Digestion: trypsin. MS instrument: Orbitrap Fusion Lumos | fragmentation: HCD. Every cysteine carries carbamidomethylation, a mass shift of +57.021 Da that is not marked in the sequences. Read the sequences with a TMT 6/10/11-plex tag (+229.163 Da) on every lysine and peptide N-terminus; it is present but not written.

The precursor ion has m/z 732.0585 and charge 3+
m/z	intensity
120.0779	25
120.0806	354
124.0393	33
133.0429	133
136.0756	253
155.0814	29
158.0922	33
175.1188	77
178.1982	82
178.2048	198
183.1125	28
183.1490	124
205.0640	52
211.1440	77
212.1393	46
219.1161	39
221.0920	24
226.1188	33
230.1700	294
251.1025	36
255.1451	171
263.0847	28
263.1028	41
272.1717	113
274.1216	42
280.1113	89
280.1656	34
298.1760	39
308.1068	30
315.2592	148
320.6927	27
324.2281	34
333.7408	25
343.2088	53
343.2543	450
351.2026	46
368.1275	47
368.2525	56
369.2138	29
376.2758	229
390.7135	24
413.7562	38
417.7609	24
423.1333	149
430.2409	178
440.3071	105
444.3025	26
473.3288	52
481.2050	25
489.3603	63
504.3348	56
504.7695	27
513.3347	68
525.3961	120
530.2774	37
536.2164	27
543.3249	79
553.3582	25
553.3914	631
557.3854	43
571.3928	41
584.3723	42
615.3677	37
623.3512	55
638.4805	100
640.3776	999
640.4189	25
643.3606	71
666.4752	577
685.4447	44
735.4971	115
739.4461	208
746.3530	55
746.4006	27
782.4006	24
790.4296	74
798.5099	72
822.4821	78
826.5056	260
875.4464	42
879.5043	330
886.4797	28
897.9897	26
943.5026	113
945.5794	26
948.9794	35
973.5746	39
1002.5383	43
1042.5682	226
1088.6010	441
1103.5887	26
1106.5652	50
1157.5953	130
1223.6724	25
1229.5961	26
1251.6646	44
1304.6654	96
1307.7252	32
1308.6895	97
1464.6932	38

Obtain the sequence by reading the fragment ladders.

From precursor m/z 732.0585 and charge 3+, the neutral mass comes to 2193.154 Da.

We read the y series from the C-terminus, starting from water plus a proton (19.018):
y1 175.1188: +156.1010 = R
y2 272.1717: +97.0529 = P
y3 343.2088: +71.0371 = A
y4 430.2409: +87.0321 = S
y5 543.3249: +113.0840 = L/I
y6 640.3776: +97.0527 = P
y7 739.4461: +99.0685 = V
y8 886.4797: +147.0336 = M(+15.99)
y9 943.5026: +57.0229 = G
y10 1106.5652: +163.0626 = Y
Step from the last y ion to MH+: 1087.60 = a stretch that the mass alone does not identify

The b ions, taken from the N-terminus, build up from a proton (1.007):
b1 343.2543: +342.2470 = L/I with the terminal +229.16
b2 440.3071: +97.0528 = P
b3 553.3914: +113.0843 = L/I
b4 666.4752: +113.0838 = L/I
b5 826.5056: +160.0304 = C(+57.02)
b6 973.5746: +147.0690 = F
b7 1088.6010: +115.0264 = D
b8 1251.6646: +163.0636 = Y
b9 1308.6895: +57.0249 = G

The match is the peptide LPIICFDYGM[+15.9949]VPISAPR. Its calculated mass is 2193.153 Da. Telling L from I takes more than these masses.

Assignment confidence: almost certain
Peak identities: {"y6": 640.3776, "b3": 553.3914, "b4": 666.4752, "b1": 343.2543, "b7": 1088.6010, "imm F": 120.0806, "y9-CH4SO": 879.5043, "tag ion": 230.1700, "b5": 826.5056, "imm Y": 136.0756, "y10-CH4SO": 1042.5682, "y7": 739.4461, "y4": 430.2409, "y2-NH3": 255.1451, "internal CFD": 423.1333, "a1": 315.2592, "imm C(cam)": 133.0429, "y11-CH4SO": 1157.5953, "internal PI-CO": 183.1490, "a3": 525.3961, "y9": 943.5026, "y2": 272.1717, "b2": 440.3071, "a4": 638.4805, "b9": 1308.6895, "y12-CH4SO": 1304.6654, "internal CF-CO": 280.1113, "y5": 543.3249, "y8-CH4SO": 822.4821, "internal PI": 211.1440, "y1": 175.1188, "a5": 798.5099, "internal PIICFD": 746.3530, "y6-NH3": 623.3512, "y3": 343.2088, "internal GM[+15.9949]": 205.0640, "y10": 1106.5652, "internal YGM[+15.9949]": 368.1275, "b8": 1251.6646, "internal IC": 274.1216, "internal FD": 263.1028, "b6": 973.5746, "internal PIS": 298.1760, "y13-CH4SO": 1464.6932, "internal PIS-H2O": 280.1656, "internal PII": 324.2281, "y1-NH3": 158.0922, "internal CF": 308.1068, "internal PISA": 369.2138, "y8": 886.4797, "internal ICFD": 536.2164, "y6^2+": 320.6927, "a6": 945.5794, "a8": 1223.6724, "internal YG": 221.0920}